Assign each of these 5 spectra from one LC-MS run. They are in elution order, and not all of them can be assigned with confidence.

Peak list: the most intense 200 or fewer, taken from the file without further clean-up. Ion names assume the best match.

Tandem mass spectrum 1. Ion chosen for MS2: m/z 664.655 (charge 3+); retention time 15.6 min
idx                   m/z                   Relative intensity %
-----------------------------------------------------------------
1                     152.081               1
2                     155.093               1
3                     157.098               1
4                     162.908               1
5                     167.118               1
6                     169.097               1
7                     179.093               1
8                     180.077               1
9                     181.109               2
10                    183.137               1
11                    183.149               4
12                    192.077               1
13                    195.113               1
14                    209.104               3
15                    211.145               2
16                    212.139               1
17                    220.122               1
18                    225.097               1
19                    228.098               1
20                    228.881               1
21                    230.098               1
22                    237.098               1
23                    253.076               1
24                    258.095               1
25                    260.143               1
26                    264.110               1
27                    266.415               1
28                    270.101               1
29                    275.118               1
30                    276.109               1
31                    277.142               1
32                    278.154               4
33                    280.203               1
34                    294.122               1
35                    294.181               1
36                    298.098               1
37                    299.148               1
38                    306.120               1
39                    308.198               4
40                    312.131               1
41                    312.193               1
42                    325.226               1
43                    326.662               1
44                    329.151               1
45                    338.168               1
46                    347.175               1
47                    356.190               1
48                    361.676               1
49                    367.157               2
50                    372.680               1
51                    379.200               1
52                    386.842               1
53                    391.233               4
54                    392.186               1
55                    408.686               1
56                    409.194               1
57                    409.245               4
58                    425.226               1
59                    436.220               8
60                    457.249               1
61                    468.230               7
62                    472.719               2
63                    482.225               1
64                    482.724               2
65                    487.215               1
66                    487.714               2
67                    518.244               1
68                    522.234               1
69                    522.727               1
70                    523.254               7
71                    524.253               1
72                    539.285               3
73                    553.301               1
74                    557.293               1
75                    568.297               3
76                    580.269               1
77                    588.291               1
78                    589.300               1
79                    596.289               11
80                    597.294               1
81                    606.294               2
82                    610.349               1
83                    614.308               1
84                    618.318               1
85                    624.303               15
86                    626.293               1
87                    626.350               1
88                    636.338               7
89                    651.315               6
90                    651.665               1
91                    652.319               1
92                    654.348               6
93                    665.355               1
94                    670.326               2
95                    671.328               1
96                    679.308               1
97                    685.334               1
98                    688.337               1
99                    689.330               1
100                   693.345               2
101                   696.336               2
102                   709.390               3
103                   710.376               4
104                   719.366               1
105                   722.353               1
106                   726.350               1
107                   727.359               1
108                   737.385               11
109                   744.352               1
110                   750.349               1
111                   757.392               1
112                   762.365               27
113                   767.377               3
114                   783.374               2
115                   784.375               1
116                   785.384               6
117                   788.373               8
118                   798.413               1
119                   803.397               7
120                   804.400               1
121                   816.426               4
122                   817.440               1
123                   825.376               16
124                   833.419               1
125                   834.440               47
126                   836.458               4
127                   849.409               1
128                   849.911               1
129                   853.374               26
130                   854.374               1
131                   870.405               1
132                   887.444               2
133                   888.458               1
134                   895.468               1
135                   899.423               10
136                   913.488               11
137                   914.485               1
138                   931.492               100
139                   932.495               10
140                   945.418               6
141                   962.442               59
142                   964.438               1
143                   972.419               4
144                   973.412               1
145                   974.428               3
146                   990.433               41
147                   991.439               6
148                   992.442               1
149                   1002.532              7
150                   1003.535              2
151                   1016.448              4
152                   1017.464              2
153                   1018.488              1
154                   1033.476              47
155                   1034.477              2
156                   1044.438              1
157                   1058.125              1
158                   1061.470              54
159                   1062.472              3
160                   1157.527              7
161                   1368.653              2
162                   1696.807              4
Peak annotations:
m/z 931.49: y_9
m/z 962.44: a_8
m/z 1061.47: b_9
m/z 834.44: y_8
m/z 1033.48: a_9
m/z 990.43: b_8
m/z 853.37: b_7
m/z 825.38: a_7
m/z 624.30: y_6
m/z 596.29: b_5
m/z 913.49: y_9-H2O
m/z 737.39: y_7
m/z 932.50: y_9 iso1
m/z 436.22: y_4
m/z 468.23: b_4
m/z 1002.53: y_10
m/z 523.25: y_5
m/z 991.44: b_8 iso1
m/z 816.43: y_8-H2O
m/z 278.15: y_2
m/z 972.42: b_8-H2O
m/z 308.20: internal PPL
m/z 409.25: internal PPLT
m/z 1696.81: b_16-H2O
m/z 183.15: internal PL-CO
m/z 568.30: a_5
m/z 1062.47: b_9 iso1
m/z 209.10: internal HA
m/z 211.15: internal PL
m/z 693.35: b_6
m/z 1368.65: b_12
m/z 1034.48: a_9 iso1
m/z 606.29: y_6-H2O
m/z 1003.54: y_10 iso1
m/z 181.11: internal HA-CO
m/z 522.73: b_9-NH3++
m/z 457.25: y_9-H2O++
m/z 195.11: internal PP
m/z 726.35: b_13-H2O++
m/z 1044.44: b_9-NH3
m/z 522.23: b_9-H2O++
m/z 914.49: y_9-H2O iso1
m/z 557.29: internal PLTSGT
m/z 553.30: internal PPLTSG
m/z 597.29: b_5 iso1
m/z 347.18: b_6++
m/z 294.18: internal PLT-H2O
m/z 312.13: b_3
m/z 294.12: b_3-H2O
m/z 992.44: b_8 iso2
m/z 167.12: internal PP-CO
m/z 260.14: y_2-H2O
m/z 379.20: y_3
m/z 298.10: internal C(cam)H
m/z 312.19: internal PLT
m/z 270.10: internal C(cam)H-CO
m/z 338.17: b_6-H2O++
m/z 225.10: internal SH
m/z 169.10: internal AP
m/z 524.25: y_5 iso1
m/z 854.37: b_7 iso1
First choice: SSHRQPC(cam)HAPPLTSGTMK
How sure: 99%
Mods: carbamidomethylation on C7
Precursor neutral mass: 1990.943 Da
Specificity: one end was not made by the enzyme
Order taken from the database: S1-H3, M17-K18

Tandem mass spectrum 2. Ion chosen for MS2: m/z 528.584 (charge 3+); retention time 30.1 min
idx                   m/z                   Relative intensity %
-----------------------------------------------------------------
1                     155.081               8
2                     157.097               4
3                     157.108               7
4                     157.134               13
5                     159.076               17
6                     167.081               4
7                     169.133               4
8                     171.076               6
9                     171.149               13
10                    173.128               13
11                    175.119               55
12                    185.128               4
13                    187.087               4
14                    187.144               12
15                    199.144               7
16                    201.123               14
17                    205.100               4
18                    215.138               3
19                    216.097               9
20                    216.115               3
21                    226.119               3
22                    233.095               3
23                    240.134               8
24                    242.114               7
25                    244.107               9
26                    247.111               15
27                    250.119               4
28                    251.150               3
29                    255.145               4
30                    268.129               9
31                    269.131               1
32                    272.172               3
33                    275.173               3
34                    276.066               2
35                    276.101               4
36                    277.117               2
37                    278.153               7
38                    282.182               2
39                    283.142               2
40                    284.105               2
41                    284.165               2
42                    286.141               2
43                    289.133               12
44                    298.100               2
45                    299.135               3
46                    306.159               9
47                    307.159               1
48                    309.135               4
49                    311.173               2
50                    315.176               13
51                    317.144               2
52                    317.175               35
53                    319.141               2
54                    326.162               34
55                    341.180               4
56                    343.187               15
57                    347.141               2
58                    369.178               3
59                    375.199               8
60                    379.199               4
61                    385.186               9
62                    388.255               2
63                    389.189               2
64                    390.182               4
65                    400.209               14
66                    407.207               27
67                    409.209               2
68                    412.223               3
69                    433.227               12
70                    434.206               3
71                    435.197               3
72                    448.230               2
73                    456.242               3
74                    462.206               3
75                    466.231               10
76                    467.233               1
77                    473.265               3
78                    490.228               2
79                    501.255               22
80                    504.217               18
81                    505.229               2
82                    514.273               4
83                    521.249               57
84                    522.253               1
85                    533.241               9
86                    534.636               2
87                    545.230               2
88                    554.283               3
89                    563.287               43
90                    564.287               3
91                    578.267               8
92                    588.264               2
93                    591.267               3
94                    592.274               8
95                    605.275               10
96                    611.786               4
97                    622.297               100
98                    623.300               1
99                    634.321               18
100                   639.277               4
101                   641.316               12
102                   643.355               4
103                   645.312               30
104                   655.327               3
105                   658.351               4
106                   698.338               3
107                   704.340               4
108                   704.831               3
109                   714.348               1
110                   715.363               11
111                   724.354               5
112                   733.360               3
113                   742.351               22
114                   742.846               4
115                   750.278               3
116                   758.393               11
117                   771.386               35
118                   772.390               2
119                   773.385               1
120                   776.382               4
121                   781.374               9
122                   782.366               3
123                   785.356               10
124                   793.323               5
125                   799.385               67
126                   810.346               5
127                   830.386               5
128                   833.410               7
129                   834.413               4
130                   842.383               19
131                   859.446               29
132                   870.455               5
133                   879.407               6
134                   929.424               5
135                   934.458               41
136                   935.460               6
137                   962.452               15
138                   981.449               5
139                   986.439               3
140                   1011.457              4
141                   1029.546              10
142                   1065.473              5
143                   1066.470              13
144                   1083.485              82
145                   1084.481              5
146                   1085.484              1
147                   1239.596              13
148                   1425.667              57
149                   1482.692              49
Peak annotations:
m/z 622.30: y_5
m/z 1083.49: y_10
m/z 799.39: b_8
m/z 1425.67: y_12
m/z 521.25: y_4
m/z 175.12: y_1
m/z 1482.69: y_13
m/z 934.46: a_9
m/z 771.39: a_8
m/z 407.21: y_3
m/z 501.26: b_4
m/z 842.38: y_7
m/z 504.22: y_4-NH3
m/z 159.08: b_2
m/z 962.45: b_9
m/z 343.19: internal WR
m/z 400.21: internal GWR
m/z 1239.60: y_11
m/z 1066.47: y_10-NH3
m/z 289.13: y_2-NH3
m/z 605.28: y_5-NH3
m/z 785.36: y_6
m/z 306.16: y_2
m/z 533.24: y_10-H2O++
m/z 216.10: internal TN
m/z 781.37: b_8-H2O
m/z 244.11: internal GW
m/z 155.08: internal PG
m/z 157.11: y_1-H2O
m/z 242.11: internal PGS
m/z 935.46: a_9 iso1
m/z 1065.47: y_10-H2O
m/z 724.35: b_7-H2O
m/z 929.42: y_8
m/z 1084.48: y_10 iso1
m/z 205.10: internal TM-CO
m/z 704.34: y_12-H2O++
m/z 611.79: y_11-NH3++
m/z 390.18: y_3-NH3
m/z 782.37: b_8-NH3
m/z 986.44: y_9
m/z 704.83: y_12-NH3++
m/z 216.12: internal GW-CO
m/z 233.10: internal TM
m/z 655.33: b_6
m/z 473.27: a_4
m/z 299.14: internal PGSG
m/z 347.14: internal NTM
m/z 772.39: a_8 iso1
m/z 317.14: internal TNT
m/z 1085.48: y_10 iso2
m/z 522.25: y_4 iso1
m/z 623.30: y_5 iso1
First choice: TGWRPGSGYTNTMR
How sure: 99%
Mods: none
Precursor neutral mass: 1582.730 Da
Specificity: one end was not made by the enzyme
Order taken from the database: none

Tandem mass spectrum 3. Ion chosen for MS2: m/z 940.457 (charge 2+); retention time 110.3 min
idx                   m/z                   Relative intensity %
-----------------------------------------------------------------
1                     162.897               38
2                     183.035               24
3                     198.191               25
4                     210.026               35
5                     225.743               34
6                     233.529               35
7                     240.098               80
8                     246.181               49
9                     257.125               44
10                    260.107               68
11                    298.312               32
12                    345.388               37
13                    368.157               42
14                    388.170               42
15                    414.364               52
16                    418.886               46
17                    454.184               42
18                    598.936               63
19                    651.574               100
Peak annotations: nothing assigned
First choice: none found
Precursor neutral mass: 1878.899 Da

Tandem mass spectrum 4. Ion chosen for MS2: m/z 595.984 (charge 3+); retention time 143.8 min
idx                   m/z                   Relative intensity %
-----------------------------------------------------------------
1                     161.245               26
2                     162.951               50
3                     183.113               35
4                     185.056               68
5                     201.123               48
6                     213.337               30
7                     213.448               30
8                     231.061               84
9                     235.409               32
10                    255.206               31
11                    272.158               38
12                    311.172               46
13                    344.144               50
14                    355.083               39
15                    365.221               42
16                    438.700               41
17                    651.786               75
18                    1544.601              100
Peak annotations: nothing assigned
First choice: no reliable match
Precursor neutral mass: 1784.930 Da

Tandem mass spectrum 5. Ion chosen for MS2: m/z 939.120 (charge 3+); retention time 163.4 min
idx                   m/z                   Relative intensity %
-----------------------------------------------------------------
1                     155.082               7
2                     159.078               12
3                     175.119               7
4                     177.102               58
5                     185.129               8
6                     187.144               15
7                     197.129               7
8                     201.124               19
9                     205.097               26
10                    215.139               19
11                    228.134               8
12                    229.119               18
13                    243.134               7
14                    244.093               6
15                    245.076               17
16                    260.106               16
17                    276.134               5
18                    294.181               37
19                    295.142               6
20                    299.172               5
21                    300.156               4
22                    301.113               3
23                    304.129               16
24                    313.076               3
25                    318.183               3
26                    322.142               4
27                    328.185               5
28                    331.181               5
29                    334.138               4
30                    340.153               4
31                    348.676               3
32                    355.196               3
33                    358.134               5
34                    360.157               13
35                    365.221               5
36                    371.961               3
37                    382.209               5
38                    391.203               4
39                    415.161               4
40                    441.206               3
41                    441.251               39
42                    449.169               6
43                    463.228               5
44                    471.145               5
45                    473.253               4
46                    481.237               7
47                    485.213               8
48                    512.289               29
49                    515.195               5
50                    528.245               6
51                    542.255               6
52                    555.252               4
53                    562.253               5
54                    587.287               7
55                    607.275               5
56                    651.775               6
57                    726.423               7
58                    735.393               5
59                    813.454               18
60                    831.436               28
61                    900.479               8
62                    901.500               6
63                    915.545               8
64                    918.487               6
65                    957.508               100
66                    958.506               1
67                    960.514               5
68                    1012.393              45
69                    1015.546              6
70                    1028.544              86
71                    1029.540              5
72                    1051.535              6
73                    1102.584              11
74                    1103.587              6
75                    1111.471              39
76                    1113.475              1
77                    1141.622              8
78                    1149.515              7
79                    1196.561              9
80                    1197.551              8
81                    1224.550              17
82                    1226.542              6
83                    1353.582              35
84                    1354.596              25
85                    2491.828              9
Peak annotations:
m/z 957.51: y_9
m/z 1028.54: y_10
m/z 177.10: a_2
m/z 1012.39: b_9
m/z 1111.47: b_10
m/z 441.25: y_3
m/z 294.18: y_2
m/z 1353.58: b_12
m/z 512.29: y_4
m/z 205.10: b_2
m/z 1354.60: b_12 iso1
m/z 201.12: internal DL-CO
m/z 215.14: internal TL
m/z 229.12: internal DL
m/z 813.45: y_7
m/z 1224.55: b_11
m/z 245.08: internal ED
m/z 304.13: internal YGT-H2O
m/z 187.14: internal TL-CO
m/z 159.08: internal GT
m/z 1196.56: a_11
m/z 900.48: y_8
m/z 185.13: internal LA
m/z 1141.62: y_11
m/z 726.42: y_6
m/z 197.13: internal TL-H2O
m/z 243.13: internal IE
m/z 449.17: b_4
m/z 295.14: internal FF
m/z 562.25: b_5
m/z 1029.54: y_10 iso1
m/z 299.17: internal LAN
m/z 300.16: internal DLA
m/z 334.14: b_3
m/z 322.14: internal YGT
m/z 355.20: y_6-NH3++
m/z 958.51: y_9 iso1
First choice: GFEDLANQDVIEYGTLAGSSTLAFFK, carrying a sodium ion in place of a proton (+21.982 Da) at an undetermined site
How sure: 90%
Precursor neutral mass: 2814.338 Da

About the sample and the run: The study asks how the proteome of the anoxia-tolerant crucian carp responds to anoxia and reoxygenation. Brain, heart and liver from fish kept in normoxia, five days of anoxia, or five days of anoxia plus one day of reoxygenation (six fish per group) were analysed by label-free proteomics. The sample: organism: Carassius carassius. The proteins underwent trypsin digestion. Instrument for these spectra: Q Exactive.